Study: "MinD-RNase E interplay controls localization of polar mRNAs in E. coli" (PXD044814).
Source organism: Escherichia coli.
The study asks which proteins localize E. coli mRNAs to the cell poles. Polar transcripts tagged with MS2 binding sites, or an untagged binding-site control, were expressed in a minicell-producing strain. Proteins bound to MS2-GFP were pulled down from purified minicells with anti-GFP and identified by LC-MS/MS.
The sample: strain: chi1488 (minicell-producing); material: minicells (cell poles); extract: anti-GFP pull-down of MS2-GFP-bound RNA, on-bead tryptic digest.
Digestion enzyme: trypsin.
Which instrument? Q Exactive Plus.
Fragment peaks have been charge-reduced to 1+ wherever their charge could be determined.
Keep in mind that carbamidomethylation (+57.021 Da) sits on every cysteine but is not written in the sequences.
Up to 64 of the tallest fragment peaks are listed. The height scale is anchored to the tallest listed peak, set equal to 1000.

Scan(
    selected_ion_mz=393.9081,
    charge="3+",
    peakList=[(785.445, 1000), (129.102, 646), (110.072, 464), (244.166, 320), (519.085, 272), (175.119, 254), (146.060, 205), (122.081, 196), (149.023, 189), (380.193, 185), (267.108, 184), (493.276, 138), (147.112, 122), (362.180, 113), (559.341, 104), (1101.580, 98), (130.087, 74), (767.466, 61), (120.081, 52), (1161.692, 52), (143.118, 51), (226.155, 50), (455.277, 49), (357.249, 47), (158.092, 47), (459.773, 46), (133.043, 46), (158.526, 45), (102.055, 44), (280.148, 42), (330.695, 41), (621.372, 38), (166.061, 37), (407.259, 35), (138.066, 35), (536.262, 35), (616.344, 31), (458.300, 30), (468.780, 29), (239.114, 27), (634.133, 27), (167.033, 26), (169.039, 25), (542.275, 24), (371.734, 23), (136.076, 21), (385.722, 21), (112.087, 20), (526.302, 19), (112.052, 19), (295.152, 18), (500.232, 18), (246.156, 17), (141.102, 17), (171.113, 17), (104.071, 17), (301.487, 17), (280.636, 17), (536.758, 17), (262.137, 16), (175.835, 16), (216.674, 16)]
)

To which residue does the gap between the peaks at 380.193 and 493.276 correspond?
The gap amounts to 113.083; the matching residue is leucine or isoleucine (L/I) at residue mass 113.084.

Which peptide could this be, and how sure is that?
HEIIKTTLPK - 99%

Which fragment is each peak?
y1+ (147.11), y2+ (244.17), y3+ (357.25), y4+ (458.30), y5+ (559.34), b2+ (267.11), b3+ (380.19), b4+ (493.28), b5+ (621.37), b8++ (468.78), y1-H2O+ (129.10), y1-NH3+ (130.09), y2-H2O+ (226.16), b3-H2O+ (362.18), b8-H2O++ (459.77), a2+ (239.11), immonium E (102.06), immonium H (110.07)

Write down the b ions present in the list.
b2, b3, b4, b5 and b8.

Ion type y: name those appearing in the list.
y1, y2, y3, y4 and y5.

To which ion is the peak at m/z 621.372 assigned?
At m/z 621.372 the ion is b5+, which denotes the first 5 residues (HEIIK), charge 1+.

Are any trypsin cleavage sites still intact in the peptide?
1 (after K5).